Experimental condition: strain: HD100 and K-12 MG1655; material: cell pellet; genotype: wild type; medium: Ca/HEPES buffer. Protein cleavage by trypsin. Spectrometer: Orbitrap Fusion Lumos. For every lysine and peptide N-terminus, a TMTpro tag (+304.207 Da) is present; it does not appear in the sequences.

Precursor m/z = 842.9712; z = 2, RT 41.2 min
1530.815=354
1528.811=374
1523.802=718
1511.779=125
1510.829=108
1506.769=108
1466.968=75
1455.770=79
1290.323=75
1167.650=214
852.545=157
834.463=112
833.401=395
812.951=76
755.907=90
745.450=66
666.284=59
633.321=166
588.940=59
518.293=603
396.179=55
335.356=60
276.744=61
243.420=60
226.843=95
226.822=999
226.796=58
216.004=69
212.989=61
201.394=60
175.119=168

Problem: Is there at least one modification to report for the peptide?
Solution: No, none to report.

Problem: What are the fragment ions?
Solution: y1 (175.119), y4 (518.293), y5 (633.321), b8++ (755.907), y7 (833.401), prec-NH3++ (834.463), b2 (852.545), b5 (1167.650), b8 (1510.829)

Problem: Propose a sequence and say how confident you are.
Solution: KDAEDTLER
Conf.: high

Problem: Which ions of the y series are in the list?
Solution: y1, y4, y5 and y7.

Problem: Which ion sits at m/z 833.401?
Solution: The identity of the m/z 833.401 peak is y7: the last 7 residues (AEDTLER), charge 1+.